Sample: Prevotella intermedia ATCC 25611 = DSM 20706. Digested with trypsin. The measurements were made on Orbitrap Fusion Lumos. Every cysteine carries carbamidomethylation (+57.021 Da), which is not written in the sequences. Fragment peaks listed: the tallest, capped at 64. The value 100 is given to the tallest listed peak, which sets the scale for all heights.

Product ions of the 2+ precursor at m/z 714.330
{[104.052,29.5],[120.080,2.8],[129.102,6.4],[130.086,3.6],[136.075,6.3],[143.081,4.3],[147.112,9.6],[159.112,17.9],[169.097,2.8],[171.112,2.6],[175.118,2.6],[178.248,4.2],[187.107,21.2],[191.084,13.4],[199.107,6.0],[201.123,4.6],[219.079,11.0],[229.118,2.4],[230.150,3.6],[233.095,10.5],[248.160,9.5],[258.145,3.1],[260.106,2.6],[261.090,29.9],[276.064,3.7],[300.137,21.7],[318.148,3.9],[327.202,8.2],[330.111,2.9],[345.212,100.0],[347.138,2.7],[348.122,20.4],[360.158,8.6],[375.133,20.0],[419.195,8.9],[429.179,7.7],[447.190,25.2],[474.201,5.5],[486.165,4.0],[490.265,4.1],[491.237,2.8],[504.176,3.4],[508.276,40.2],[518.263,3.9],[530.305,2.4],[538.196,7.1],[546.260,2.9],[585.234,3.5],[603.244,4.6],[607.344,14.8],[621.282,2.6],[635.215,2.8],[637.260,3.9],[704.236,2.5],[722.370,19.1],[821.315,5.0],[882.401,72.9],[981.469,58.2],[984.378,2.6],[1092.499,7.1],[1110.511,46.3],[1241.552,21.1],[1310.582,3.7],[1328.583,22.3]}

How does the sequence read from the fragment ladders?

With a charge of 2+, the precursor at m/z 714.330 amounts to 1426.645 Da as a neutral molecule.

y ladder as read from the C-terminus, with water plus a proton (19.018) as the base:
y1 147.112: +128.094 = K
y2 248.160: +101.048 = T
y3 345.212: +97.052 = P
y4 508.276: +163.064 = Y
y5 607.344: +99.068 = V
y6 722.370: +115.026 = D
y7 882.401: +160.031 = C(+57.02)
y8 981.469: +99.068 = V
y9 1110.511: +129.042 = E
y10 1241.552: +131.041 = M
y11 1328.583: +87.031 = S
From: last y ion; to: whole peptide (MH+); difference: 99.07 = V

Reading from the N-terminal end, the b series starts at a proton (1.007):
b2 187.107: +186.100 = a mass that would fit S + V
b3 318.148: +131.041 = M
b4 447.190: +129.042 = E
b5 546.260: +99.070 = V
b7 821.315: +275.055 = a mass that would fit C(+57.02) + D

The peptide comes out as VSMEVCDVYPTK, calculated mass 1426.647 Da.

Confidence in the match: 99%
Fragment ions: 104.052 is imm M, 129.102 is y_1-H2O, 130.086 is y_1-NH3, 136.075 is imm Y, 147.112 is y_1, 159.112 is a_2, 169.097 is b_2-H2O, 171.112 is int PT-CO, 187.107 is b_2, 191.084 is int SM-CO, 199.107 is int PT, 201.123 is int EV-CO, 219.079 is int SM, 229.118 is int EV, 230.150 is y_2-H2O, 233.095 is int ME-CO, 248.160 is y_2, 260.106 is int VC, 261.090 is int ME, 276.064 is int CD, 300.137 is b_3-H2O, 318.148 is b_3, 327.202 is y_3-H2O, 330.111 is int SME-H2O, 345.212 is y_3, 348.122 is int SME, 360.158 is int MEV, 375.133 is int VCD, 419.195 is a_4, 429.179 is b_4-H2O, 447.190 is b_4, 474.201 is int VCDV, 490.265 is y_4-H2O, 491.237 is y_8++, 504.176 is int EVCD, 508.276 is y_4, 518.263 is a_5, 538.196 is int CDVY, 546.260 is b_5, 607.344 is y_5, 621.282 is y_10++, 722.370 is y_6, 821.315 is b_7, 882.401 is y_7, 981.469 is y_8, 1092.499 is y_9-H2O, 1110.511 is y_9, 1241.552 is y_10, 1310.582 is y_11-H2O, 1328.583 is y_11